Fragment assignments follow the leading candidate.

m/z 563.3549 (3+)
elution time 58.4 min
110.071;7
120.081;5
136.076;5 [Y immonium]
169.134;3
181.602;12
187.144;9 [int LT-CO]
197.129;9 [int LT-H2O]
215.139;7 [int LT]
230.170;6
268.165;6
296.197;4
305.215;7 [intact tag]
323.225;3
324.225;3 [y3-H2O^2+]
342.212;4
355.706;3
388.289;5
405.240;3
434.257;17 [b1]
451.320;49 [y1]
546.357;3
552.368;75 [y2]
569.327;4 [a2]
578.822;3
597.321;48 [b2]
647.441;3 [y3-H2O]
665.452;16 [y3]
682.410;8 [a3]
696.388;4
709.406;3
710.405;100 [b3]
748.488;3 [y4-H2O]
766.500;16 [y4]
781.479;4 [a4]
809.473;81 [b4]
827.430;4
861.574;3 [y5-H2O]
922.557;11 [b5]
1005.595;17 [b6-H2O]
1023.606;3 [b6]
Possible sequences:
1. [TMTpro]-EYLVLTLTK[TMTpro] - very strong
Molecular formula: C67[13C]14H136N12[15N]4O21; Matched intensity: 86%; Cleavages seen: 8 of 8; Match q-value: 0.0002; Taxon: Mus musculus; Observed mass: 1687.043 Da; Stretches of unproven order: none

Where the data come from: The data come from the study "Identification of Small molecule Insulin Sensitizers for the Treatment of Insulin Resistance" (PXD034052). Organism: Mus musculus. Digestion was done with trypsin. Precursors were fragmented using HCD; instrument: Orbitrap Eclipse.